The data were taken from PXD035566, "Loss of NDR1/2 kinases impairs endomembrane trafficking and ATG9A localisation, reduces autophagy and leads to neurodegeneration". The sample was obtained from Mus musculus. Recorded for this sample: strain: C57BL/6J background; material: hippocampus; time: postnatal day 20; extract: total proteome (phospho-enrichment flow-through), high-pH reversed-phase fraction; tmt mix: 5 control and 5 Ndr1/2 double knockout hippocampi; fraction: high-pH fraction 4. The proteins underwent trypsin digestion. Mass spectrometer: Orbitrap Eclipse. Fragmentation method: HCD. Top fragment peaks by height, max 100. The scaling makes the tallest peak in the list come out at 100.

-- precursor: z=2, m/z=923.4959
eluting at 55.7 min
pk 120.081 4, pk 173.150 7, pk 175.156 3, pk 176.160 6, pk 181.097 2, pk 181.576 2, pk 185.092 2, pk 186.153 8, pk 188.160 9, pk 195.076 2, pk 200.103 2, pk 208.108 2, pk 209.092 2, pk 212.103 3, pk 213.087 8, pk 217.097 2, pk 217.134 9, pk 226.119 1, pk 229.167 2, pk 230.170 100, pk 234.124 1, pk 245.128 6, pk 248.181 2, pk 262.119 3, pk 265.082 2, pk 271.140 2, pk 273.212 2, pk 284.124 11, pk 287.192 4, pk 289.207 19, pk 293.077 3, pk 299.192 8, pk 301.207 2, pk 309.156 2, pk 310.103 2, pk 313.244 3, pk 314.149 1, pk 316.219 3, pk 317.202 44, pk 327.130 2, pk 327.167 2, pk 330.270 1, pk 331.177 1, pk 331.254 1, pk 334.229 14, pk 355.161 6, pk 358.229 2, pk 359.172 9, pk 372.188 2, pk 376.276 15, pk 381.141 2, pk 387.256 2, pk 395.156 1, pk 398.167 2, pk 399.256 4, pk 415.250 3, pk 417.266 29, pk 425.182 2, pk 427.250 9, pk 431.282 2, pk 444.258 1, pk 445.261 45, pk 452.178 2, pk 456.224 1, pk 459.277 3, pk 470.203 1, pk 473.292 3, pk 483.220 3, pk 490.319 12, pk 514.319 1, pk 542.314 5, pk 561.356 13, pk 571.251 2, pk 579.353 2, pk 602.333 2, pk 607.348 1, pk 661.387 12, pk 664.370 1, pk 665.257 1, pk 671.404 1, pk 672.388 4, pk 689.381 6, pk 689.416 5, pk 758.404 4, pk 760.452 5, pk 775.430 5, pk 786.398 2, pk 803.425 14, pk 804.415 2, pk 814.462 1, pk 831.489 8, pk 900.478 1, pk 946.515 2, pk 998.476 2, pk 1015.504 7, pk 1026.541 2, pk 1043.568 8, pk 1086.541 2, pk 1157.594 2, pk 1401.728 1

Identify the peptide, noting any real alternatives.
[TMT6plex]-SQPFNPDAAQANK[TMT6plex]
Confidence: secure, 99%

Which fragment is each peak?
imm(F) at 120.081, internal PD-CO at 185.092, internal AQ at 200.103, internal NP at 212.103, internal PD at 213.087, internal PF-CO at 217.134, internal QP at 226.119, tag ion at 230.170, internal FN-CO at 234.124, internal PF at 245.128, internal FN at 262.119, internal AAQ at 271.140, internal PDA at 284.124, a1 at 289.207, b1 at 317.202, internal NPD at 327.130, internal PDAA at 355.161, internal PFN at 359.172, y1 at 376.276, internal NPDA at 398.167, a2 at 417.266, b2-H2O at 427.250, b2 at 445.261, internal PFNP at 456.224, y2-NH3 at 473.292, internal PDAAQ at 483.220, y2 at 490.319, a3 at 514.319, b3 at 542.314, y3 at 561.356, internal PFNPD at 571.251, a4 at 661.387, y4-H2O at 671.404, y4-NH3 at 672.388, b4 at 689.381, y4 at 689.416, y5 at 760.452, a5 at 775.430, b5-NH3 at 786.398, b5 at 803.425, y6-NH3 at 814.462, y6 at 831.489, b6 at 900.478, y7 at 946.515, b7-NH3 at 998.476, b7 at 1015.504, y8-NH3 at 1026.541, y8 at 1043.568, b8 at 1086.541, y11 at 1401.728

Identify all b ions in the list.
b1, b2, b3, b4, b5, b6, b7 and b8.